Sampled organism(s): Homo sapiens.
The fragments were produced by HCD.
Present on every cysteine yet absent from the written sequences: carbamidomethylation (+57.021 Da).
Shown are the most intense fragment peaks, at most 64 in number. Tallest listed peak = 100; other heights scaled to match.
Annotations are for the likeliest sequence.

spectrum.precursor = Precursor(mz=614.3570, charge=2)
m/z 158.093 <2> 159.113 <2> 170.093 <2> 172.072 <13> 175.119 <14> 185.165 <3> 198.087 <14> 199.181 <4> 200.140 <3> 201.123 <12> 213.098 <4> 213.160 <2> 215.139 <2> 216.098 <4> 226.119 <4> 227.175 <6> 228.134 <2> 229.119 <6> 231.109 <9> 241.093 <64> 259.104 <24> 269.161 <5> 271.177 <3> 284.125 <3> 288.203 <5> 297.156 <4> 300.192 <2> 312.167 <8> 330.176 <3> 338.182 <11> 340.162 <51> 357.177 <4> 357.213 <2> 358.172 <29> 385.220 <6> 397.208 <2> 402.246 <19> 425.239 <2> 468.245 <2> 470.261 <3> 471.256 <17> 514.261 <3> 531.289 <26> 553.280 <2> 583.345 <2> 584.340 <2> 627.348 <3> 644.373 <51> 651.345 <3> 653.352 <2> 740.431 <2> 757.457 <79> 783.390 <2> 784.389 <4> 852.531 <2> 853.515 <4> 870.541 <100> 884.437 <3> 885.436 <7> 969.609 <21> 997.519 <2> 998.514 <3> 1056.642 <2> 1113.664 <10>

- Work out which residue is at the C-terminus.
  R = arginine.

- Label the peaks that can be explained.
  175.119 y1 +R
288.203 y2 +L
402.246 y3 +N
531.289 y4 +E
644.373 y5 +L
757.457 y6 +L
870.541 y7 +I
969.609 y8 +V
1056.642 y9 +S
1113.664 y10 +G
172.072 b2 +[+43.0058]-AG
259.104 b3 +S
358.172 b4 +V
471.256 b5 +I
584.340 b6 +L
158.093 y1-NH3
271.177 y2-NH3
385.220 y3-NH3
514.261 y4-NH3
627.348 y5-NH3
740.431 y6-NH3
852.531 y7-H2O
853.515 y7-NH3
241.093 b3-H2O
340.162 b4-H2O
231.109 a3
330.176 a4
185.165 internal-VI-CO
199.181 internal-IL-CO
200.140 internal-NL-CO
213.160 internal-VI
227.175 internal-IL
228.134 internal-NL
300.192 internal-SVI
357.177 internal-LEN
357.213 internal-GSVI
470.261 internal-LLEN

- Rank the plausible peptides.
  1) [+43.0058]-AGSVILLENLR (firm, 99%)

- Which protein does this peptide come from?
  Phosphoglycerate kinase 1 (PGK1, P00558), residues 113 to 123.

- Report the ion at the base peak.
  m/z 870.541 is assigned as y7, that is, the last 7 residues (ILLENLR), charge 1+.